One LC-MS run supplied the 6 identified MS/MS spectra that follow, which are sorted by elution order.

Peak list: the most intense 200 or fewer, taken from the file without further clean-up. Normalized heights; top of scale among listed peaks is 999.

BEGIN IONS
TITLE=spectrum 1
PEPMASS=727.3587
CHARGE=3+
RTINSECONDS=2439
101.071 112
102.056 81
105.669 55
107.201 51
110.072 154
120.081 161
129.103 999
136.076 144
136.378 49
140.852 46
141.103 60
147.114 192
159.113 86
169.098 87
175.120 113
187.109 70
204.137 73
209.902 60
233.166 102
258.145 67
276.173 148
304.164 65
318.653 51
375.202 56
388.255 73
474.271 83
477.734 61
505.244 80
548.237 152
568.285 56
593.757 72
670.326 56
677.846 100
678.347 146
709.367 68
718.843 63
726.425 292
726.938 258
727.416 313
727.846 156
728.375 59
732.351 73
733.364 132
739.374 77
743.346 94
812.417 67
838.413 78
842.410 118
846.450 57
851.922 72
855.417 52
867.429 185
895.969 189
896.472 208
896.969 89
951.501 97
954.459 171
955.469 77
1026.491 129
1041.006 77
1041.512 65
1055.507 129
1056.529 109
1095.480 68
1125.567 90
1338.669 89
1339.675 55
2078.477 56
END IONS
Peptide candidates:
1. VSEELHFPSVTSGASDDFKK (90%)
Chemical formula: C96H146N24O34 | Theoretical neutral mass: 2179.0433 Da
Annotation:
147.11	y1
739.37	y6
867.43	y8
954.46	y9
477.73	y9(2+)
1055.51	y10
1338.67	y13
1041.01	y19(2+)
187.11	b2
842.41	b7
1026.49	b9
1125.57	b10
129.10	y1-18
169.10	b2-18
159.11	a2
102.06	imm(E)
110.07	imm(H)
120.08	imm(F)
955.47	y9 iso1
1041.51	y19(2+) iso1
1339.68	y13 iso1

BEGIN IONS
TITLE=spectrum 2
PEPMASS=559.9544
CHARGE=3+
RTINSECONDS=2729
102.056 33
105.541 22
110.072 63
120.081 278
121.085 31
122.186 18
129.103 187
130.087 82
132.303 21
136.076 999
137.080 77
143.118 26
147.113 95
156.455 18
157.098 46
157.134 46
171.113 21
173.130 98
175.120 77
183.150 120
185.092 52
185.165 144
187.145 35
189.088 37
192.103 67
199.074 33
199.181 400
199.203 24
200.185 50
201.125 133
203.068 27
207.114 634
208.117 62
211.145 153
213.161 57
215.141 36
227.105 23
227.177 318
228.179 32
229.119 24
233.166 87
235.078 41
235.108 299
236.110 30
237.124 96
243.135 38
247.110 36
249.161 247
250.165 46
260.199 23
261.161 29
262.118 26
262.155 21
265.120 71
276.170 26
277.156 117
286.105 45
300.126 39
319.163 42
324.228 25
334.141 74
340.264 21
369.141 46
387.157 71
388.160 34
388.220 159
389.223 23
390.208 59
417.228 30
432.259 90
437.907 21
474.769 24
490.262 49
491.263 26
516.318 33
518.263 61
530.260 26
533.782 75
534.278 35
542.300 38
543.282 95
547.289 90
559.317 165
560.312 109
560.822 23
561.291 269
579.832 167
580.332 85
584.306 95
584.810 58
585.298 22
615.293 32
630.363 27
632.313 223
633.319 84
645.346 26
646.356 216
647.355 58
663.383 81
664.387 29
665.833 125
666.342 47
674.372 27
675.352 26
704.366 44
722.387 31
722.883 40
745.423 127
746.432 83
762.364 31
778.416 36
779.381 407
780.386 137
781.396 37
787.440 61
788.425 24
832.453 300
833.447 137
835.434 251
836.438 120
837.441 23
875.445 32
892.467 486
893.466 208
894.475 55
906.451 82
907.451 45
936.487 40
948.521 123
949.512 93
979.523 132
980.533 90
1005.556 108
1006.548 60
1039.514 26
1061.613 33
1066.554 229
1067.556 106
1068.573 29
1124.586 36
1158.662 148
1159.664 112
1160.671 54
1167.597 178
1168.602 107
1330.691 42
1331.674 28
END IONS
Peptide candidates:
1. AYIYTSFSVVDREK (99%)
Chemical formula: C77H116N18O24 | Theoretical neutral mass: 1676.8410 Da
Annotation:
147.11	y1
432.26	y3
547.29	y4
646.36	y5
745.42	y6
832.45	y7
979.52	y8
490.26	y8(2+)
1066.55	y9
533.78	y9(2+)
1167.60	y10
584.31	y10(2+)
665.83	y11(2+)
722.39	y12(2+)
235.11	b2
129.10	y1-18
130.09	y1-17
530.26	y4-17
207.11	a2
102.06	imm(E)
120.08	imm(F)
136.08	imm(Y)
121.09	imm(F) iso1
137.08	imm(Y) iso1
208.12	a2 iso1
236.11	b2 iso1
584.81	y10(2+) iso1
647.36	y5 iso1
722.88	y12(2+) iso1
746.43	y6 iso1
980.53	y8 iso1
1067.56	y9 iso1
1168.60	y10 iso1

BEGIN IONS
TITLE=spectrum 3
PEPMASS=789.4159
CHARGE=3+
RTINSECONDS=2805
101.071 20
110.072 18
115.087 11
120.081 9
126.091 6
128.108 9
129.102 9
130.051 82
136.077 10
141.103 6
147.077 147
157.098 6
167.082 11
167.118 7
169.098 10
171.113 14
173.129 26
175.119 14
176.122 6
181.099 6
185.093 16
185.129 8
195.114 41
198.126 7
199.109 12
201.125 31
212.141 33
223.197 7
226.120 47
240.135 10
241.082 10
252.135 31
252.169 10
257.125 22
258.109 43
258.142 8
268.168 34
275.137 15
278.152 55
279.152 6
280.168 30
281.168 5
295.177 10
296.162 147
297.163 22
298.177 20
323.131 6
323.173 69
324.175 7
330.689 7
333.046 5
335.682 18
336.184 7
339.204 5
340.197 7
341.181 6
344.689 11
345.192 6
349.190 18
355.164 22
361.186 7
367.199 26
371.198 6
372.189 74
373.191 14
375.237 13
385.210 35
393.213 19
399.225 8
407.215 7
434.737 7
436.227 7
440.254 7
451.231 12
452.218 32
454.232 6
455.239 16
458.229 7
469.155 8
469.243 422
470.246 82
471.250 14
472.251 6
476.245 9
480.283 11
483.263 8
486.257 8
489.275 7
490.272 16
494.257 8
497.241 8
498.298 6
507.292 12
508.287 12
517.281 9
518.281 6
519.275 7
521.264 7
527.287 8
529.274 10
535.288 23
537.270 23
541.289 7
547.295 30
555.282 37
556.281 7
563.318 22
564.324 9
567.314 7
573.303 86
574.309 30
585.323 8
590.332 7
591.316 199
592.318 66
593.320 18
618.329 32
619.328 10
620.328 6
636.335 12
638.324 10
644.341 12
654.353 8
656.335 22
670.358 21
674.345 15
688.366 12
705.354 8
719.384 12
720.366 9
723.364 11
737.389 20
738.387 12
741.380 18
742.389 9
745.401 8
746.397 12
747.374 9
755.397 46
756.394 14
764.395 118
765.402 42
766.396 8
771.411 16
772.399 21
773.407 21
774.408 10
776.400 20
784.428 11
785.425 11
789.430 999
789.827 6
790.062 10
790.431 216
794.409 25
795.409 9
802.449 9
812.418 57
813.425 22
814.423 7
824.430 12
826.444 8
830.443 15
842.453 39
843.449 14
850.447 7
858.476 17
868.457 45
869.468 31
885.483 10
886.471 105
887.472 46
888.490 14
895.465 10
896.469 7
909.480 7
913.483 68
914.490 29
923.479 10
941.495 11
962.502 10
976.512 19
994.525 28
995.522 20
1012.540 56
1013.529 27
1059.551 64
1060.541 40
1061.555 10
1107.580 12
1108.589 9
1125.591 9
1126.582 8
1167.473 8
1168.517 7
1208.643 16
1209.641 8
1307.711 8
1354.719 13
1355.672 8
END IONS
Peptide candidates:
1. VTPSLSSTPAAPPTPPTPPTPPQQ (99%)
Chemical formula: C106H168N26O35 | Theoretical neutral mass: 2365.2165 Da
Annotation:
147.08	y1
275.14	y2
372.19	y3
469.24	y4
764.40	y7
962.50	y9
1059.55	y10
756.39	y23(3+)
201.13	b2
298.18	b3
385.21	b4
498.30	b5
585.32	b6
941.50	b10
1012.54	b11
130.05	y1-17
257.13	y2-18
258.11	y2-17
355.16	y3-17
451.23	y4-18
452.22	y4-17
747.37	y7-17
280.17	b3-18
367.20	b4-18
480.28	b5-18
567.31	b6-18
654.35	b7-18
755.40	b8-18
923.48	b10-18
994.53	b11-18
173.13	a2
141.10	int PA-28
157.10	int PS-28
167.08	int PS-18
167.12	int PP-28
169.10	int PA
171.11	int TP-28
181.10	int TP-18
185.09	int PS
195.11	int PP
198.13	int PQ-28
199.11	int TP
226.12	int PQ
240.14	int PAA
278.15	int PPT-18
296.16	int PPT
323.17	int PPQ
341.18	int TPAA
393.21	int PPTP
399.23	int TPSL
535.29	int PAAPPT
591.32	int PPTPPT
618.33	int PPTPPQ
101.07	imm(Q)
279.15	int PPT-18 iso1
281.17	b3-18 iso1
297.16	int PPT iso1
324.18	int PPQ iso1
373.19	y3 iso1
470.25	y4 iso1
471.25	y4 iso2
472.25	y4 iso3
592.32	int PPTPPT iso1
593.32	int PPTPPT iso2
619.33	int PPTPPQ iso1
620.33	int PPTPPQ iso2
765.40	y7 iso1
995.52	b11-18 iso1

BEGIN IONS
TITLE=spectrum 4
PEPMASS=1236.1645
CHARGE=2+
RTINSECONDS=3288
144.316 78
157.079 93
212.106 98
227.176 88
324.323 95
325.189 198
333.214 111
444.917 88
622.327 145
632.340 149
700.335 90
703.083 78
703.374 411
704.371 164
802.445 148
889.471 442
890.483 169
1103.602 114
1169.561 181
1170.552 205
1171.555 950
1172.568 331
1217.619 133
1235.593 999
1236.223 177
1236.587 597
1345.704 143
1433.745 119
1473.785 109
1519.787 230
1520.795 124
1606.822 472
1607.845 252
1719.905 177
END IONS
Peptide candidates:
1. LLNSPNLLSSSQNTISVANANSVK (90%)
Chemical formula: C104H179N31O38 | Theoretical neutral mass: 2470.3027 Da
Annotation:
333.21	y3
632.34	y6
703.37	y7
802.45	y8
889.47	y9
1103.60	y11
1345.70	y13
1519.79	y15
1606.82	y16
1719.91	y17
227.18	b2
622.33	b6-17
212.11	int PN
325.19	int PNL
1520.80	y15 iso1

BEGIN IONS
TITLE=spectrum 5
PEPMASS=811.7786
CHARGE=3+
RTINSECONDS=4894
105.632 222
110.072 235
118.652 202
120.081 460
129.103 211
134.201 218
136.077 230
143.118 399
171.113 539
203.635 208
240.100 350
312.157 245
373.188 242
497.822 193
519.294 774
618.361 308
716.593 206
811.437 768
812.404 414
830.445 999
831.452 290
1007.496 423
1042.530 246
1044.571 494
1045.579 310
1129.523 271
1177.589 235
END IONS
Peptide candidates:
1. AVLGEGKEVFM[+15.9949]LVTLPDVPGAFK (90%)
Chemical formula: C113H181N25O32S | Theoretical neutral mass: 2432.3025 Da
Annotation:
519.29	y5
618.36	y6
830.45	y8
1044.57	y10
171.11	b2
1177.59	b11
129.10	y1-18
143.12	a2
312.16	int PDV
373.19	int PGAF
120.08	imm(F)
831.45	y8 iso1
1045.58	y10 iso1

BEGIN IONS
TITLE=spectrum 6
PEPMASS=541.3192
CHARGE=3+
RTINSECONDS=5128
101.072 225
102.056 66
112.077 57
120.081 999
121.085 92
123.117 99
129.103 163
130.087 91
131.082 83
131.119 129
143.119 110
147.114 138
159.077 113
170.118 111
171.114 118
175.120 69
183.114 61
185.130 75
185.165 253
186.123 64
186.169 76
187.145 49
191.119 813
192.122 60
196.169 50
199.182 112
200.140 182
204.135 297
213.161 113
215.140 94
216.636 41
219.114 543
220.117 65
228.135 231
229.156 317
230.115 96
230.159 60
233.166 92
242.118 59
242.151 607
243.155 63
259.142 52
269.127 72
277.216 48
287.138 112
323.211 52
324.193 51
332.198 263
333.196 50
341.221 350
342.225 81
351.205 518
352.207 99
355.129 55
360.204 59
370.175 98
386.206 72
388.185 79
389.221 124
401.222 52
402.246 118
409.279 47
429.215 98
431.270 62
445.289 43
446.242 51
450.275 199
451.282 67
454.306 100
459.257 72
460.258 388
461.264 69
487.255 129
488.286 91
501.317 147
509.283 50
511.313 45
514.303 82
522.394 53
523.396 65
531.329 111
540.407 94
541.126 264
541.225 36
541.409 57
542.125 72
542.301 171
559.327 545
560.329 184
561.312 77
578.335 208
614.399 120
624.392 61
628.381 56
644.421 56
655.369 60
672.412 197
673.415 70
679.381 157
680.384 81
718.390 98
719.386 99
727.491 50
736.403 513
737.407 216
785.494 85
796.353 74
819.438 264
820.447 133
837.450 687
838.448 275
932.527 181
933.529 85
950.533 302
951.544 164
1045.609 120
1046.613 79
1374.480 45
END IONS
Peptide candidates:
1. AFIQVIITGTQVFGK (99%)
Chemical formula: C77H124N18O20 | Theoretical neutral mass: 1620.9239 Da
Annotation:
147.11	y1
204.14	y2
351.21	y3
450.28	y4
578.34	y5
679.38	y6
736.40	y7
837.45	y8
950.53	y9
219.11	b2
332.20	b3
460.26	b4
559.33	b5
672.41	b6
785.49	b7
129.10	y1-18
130.09	y1-17
186.12	y2-18
333.20	y3-18
718.39	y7-18
819.44	y8-18
932.53	y9-18
1045.61	y10-18
191.12	a2
531.33	a5
644.42	a6
131.08	int TG-28
159.08	int TG
185.17	int VI-28
187.15	int IT-28
200.14	int QV-28
213.16	int VI
215.14	int IT
228.14	int QV
230.12	int TQ
242.15	int IQ
269.13	int GTQ-18
287.14	int GTQ
341.22	int IQV
386.21	int GTQV
388.19	int TGTQ
389.22	int FIQ
454.31	int IQVI
488.29	int FIQV
101.07	imm(Q)
120.08	imm(F)
121.09	imm(F) iso1
186.17	int VI-28 iso1
192.12	a2 iso1
220.12	b2 iso1
243.16	int IQ iso1
342.23	int IQV iso1
352.21	y3 iso1
451.28	y4 iso1
461.26	b4 iso1
560.33	b5 iso1
673.42	b6 iso1
680.38	y6 iso1
737.41	y7 iso1
820.45	y8-18 iso1
838.45	y8 iso1
933.53	y9-18 iso1
951.54	y9 iso1
1046.61	y10-18 iso1

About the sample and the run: Species sampled: Saccharomyces cerevisiae. Experimental condition: material: mitochondria; genotype: wild type; method: Orbitrap Exploris 480, DDA positive mode. The peptides result from digestion with trypsin. Dissociation method: HCD.